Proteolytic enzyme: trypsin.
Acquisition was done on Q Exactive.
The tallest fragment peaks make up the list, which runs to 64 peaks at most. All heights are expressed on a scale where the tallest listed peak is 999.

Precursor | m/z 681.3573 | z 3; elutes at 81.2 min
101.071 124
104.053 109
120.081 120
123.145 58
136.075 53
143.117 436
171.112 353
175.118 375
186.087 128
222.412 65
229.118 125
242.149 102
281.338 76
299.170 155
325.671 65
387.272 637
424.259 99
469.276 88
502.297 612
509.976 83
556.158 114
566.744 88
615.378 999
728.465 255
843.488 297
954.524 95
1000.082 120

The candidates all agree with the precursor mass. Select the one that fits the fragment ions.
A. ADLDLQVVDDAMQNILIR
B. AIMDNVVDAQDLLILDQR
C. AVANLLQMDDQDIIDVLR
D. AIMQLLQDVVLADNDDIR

C: AVANLLQMDDQDIIDVLR.

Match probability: 99%
Fragment matches: 175.118 y1 | 387.272 y3 | 502.297 y4 | 615.378 y5 | 728.465 y6 | 843.488 y7 | 171.112 b2 | 242.149 b3 | 469.276 b5 | 954.524 y8-NH3 | 143.117 a2 | 186.087 internal-AN | 229.118 internal-DI | 299.170 internal-ANL | 101.071 immonium Q | 104.053 immonium M